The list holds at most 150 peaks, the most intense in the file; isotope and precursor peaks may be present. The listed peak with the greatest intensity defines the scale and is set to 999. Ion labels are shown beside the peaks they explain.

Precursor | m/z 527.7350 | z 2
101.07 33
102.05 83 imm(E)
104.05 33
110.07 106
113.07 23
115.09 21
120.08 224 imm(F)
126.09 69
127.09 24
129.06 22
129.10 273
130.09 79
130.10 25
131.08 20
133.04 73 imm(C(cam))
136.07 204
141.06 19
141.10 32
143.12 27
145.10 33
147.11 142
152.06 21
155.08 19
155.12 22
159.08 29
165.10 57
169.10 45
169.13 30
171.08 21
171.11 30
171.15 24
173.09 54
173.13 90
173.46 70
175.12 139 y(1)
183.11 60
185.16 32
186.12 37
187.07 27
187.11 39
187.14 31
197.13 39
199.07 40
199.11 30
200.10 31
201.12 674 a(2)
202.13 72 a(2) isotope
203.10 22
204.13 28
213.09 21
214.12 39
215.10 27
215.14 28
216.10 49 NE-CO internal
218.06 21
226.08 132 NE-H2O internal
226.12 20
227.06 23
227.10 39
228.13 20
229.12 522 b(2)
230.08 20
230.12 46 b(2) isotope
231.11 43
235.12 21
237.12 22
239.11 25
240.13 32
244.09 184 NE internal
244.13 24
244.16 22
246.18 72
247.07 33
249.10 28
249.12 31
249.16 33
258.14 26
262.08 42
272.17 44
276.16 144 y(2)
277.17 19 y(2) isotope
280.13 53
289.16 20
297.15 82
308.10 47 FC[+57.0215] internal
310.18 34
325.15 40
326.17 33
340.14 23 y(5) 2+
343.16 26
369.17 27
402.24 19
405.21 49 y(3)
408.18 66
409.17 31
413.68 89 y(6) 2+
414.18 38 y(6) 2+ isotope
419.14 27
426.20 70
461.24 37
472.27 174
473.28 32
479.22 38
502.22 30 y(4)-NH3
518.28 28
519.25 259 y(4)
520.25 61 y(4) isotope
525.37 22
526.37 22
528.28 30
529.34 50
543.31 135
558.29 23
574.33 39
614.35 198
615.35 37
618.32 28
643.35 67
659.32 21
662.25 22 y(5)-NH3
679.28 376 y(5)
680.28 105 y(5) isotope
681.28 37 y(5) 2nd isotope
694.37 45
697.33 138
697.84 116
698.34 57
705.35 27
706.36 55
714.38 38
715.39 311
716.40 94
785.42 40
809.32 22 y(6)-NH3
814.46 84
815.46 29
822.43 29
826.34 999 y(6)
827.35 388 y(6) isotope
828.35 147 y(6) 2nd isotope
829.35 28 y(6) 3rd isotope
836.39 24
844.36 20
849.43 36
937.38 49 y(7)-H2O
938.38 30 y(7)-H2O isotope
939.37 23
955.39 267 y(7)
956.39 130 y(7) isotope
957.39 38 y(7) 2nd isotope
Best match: VEFC[+57.0215]NETR (0.99)
Precursor neutral mass: 1053.455 Da
Residues the ladder does not order: none

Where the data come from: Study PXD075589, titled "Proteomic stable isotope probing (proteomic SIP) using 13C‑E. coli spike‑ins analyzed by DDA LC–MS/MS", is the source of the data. Recorded for this sample: organism: mouse gut microbiome with Escherichia coli spike-in; material: feces peptides spiked with E. coli peptides; treatment: 13C-labeled E. coli peptide spike-in; dose: 50 atom% 13C. For digestion, trypsin was used. The peptide ions were fragmented by HCD; the mass spectrometer was Orbitrap Fusion.